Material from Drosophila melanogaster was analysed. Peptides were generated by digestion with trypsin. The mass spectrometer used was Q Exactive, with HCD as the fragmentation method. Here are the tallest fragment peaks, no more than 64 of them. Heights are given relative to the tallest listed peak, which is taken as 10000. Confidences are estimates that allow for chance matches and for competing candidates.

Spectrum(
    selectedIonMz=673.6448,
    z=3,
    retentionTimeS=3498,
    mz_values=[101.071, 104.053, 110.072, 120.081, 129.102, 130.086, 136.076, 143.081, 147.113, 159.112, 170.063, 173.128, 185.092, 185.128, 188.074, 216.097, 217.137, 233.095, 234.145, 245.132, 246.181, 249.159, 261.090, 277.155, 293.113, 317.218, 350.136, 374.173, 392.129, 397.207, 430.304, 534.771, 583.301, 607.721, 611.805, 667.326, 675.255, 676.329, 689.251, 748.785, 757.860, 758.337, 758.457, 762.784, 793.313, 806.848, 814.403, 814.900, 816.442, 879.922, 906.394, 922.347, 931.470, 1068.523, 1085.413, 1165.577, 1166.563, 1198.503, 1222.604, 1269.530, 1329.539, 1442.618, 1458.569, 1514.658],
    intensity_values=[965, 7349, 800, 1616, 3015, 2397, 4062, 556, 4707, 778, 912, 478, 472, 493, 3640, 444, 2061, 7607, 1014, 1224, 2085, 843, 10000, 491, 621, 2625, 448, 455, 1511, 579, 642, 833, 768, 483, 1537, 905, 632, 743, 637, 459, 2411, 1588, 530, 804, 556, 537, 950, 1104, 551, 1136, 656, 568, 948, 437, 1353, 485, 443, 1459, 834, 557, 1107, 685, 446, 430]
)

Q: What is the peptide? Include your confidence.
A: MEMLYEGPHDDEAAIAVK (prob. 0.99)

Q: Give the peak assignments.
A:
| m/z | ion |
|---|---|
| 104.05 | immonium M |
| 110.07 | immonium H |
| 129.10 | y1-H2O |
| 130.09 | y1-NH3 |
| 136.08 | immonium Y |
| 143.08 | AA internal |
| 147.11 | y1 |
| 159.11 | y3 2+ |
| 185.13 | AI internal |
| 217.14 | ML-CO internal |
| 233.10 | a2 |
| 245.13 | ML internal |
| 246.18 | y2 |
| 249.16 | LY-CO internal |
| 261.09 | b2 |
| 277.16 | LY internal |
| 293.11 | YE internal |
| 317.22 | y3 |
| 350.14 | YEG internal |
| 374.17 | EML internal |
| 392.13 | b3 |
| 430.30 | y4 |
| 534.77 | y10 2+ |
| 583.30 | y11 2+ |
| 611.81 | y12 2+ |
| 667.33 | y13-H2O 2+ |
| 676.33 | y13 2+ |
| 757.86 | y14 2+ |
| 814.40 | y15 2+ |
| 814.90 | y15 2+ 13C |
| 816.44 | y8 |
| 879.92 | y16 2+ |
| 931.47 | y9 |
| 1068.52 | y10 |
| 1165.58 | y11 |
| 1222.60 | y12 |

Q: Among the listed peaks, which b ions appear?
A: b2 and b3.